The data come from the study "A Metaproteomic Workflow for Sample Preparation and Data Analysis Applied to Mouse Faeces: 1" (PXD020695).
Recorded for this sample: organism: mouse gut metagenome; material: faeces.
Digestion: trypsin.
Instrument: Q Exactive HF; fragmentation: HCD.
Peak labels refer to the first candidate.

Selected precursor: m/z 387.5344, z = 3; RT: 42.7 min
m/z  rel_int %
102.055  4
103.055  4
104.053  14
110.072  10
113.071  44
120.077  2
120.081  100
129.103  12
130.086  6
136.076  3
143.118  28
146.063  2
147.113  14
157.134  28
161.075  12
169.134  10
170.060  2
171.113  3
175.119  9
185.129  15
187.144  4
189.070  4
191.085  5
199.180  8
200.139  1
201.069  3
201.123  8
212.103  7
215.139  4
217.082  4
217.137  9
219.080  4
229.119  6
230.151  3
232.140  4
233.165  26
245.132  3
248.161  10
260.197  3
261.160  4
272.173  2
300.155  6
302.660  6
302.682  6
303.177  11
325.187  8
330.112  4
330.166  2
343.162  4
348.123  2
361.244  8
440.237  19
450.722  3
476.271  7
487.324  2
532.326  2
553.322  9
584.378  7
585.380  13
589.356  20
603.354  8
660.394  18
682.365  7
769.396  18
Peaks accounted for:
* 175.119 = y1
* 232.140 = y2
* 303.177 = y3
* 440.237 = y4
* 553.322 = y5
* 682.365 = y6
* 769.396 = y7
* 450.722 = y8^2
* 261.160 = b2
* 233.165 = a2
* 330.112 = internal MSE-H2O
* 330.166 = internal SEL
* 348.123 = internal MSE
* 102.055 = imm E
* 104.053 = imm M
* 110.072 = imm H
* 120.081 = imm F
Proposed sequence: FLMSELHAGR
Posterior probability: 0.99
Modified residues: none; Precursor mass error: +0.5 ppm; Explained intensity: 39%; Measured neutral mass: 1159.581 Da